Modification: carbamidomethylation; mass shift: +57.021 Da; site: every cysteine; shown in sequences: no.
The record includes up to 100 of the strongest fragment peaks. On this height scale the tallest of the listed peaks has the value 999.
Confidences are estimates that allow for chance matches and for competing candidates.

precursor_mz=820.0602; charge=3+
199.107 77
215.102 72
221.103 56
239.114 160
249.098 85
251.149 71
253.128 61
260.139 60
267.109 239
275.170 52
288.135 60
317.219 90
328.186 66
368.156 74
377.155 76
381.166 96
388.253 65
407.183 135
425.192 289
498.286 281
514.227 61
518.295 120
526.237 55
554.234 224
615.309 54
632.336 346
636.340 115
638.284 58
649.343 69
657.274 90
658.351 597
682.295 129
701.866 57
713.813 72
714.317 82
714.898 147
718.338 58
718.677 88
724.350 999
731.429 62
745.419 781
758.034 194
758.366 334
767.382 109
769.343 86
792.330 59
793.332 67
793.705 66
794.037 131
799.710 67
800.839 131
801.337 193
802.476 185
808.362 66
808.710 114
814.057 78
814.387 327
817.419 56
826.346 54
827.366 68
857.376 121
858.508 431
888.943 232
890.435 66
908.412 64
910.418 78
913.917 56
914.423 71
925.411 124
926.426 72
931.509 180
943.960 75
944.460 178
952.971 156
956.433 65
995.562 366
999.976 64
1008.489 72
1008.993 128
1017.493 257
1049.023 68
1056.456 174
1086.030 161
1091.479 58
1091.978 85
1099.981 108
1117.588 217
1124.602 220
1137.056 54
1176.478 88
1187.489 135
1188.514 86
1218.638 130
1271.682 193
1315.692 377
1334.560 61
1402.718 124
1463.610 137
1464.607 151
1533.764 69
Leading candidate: WTHEQGSVMMFEHLINSNGIK
Posterior probability: 0.98
Mods: none | Molecular formula: C108H164N30O32S2 | Calculated mass: 2457.1569 Da | Share of listed intensity explained: 69% | Cleavages seen: 17 of 20 | Organism: Homo sapiens | Neutral mass: 2457.159 Da
Fragment matches: 317.219 is y3 +GIK, 518.295 is y5 +SN, 632.336 is y6 +N, 745.419 is y7 +I, 858.508 is y8 +L, 995.562 is y9 +H, 498.286 is y9(2+), 1124.602 is y10 +E, 1271.682 is y11 +F, 636.340 is y11(2+), 1402.718 is y12 +M, 701.866 is y12(2+), 1533.764 is y13 +M, 767.382 is y13(2+), 888.943 is y16(2+) +GSV, 952.971 is y17(2+) +Q, 1017.493 is y18(2+) +E, 1086.030 is y19(2+) +H, 724.350 is y19(3+), 758.034 is y20(3+) +T, 288.135 is b2 +WT, 425.192 is b3 +H, 554.234 is b4 +E, 682.295 is b5 +Q, 826.346 is b7 +GS, 925.411 is b8 +V, 1056.456 is b9 +M, 1187.489 is b10 +M, 1334.560 is b11 +F, 1463.610 is b12 +E, 800.839 is b13(2+) +H, 857.376 is b14(2+) +L, 913.917 is b15(2+) +I, 1099.981 is b19(2+), 615.309 is y6-NH3, 758.366 is y13-H2O(2+), 943.960 is y17-H2O(2+), 944.460 is y17-NH3(2+), 1008.489 is y18-H2O(2+), 1008.993 is y18-NH3(2+), 407.183 is b3-H2O, 792.330 is b13-NH3(2+), 1091.479 is b19-NH3(2+), 260.139 is a2, 526.237 is a4, 814.057 is precursor-H2O(3+), 814.387 is precursor-NH3(3+), 221.103 is internal-TH-H2O, 239.114 is internal-TH, 249.098 is internal-HE-H2O, 251.149 is internal-HL, 267.109 is internal-HE, 368.156 is internal-THE, 801.337 is b13(2+) isotope, 914.423 is b15(2+) isotope, 1091.978 is b19-NH3(2+) isotope, 1464.607 is b12 isotope

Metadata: In terms of species, the sample is from Homo sapiens. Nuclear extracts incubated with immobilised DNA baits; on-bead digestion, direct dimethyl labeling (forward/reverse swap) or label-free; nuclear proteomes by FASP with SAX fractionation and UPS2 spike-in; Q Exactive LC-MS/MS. Experimental condition: material: peripheral blood mononuclear cell nuclear extract; treatment: none (nuclear proteome); extract: nuclear extract, FASP digest; method: label-free, SAX fractionation; fraction: SAX pH 4. The protein sample was treated with trypsin for digestion. Ion dissociation was performed by HCD.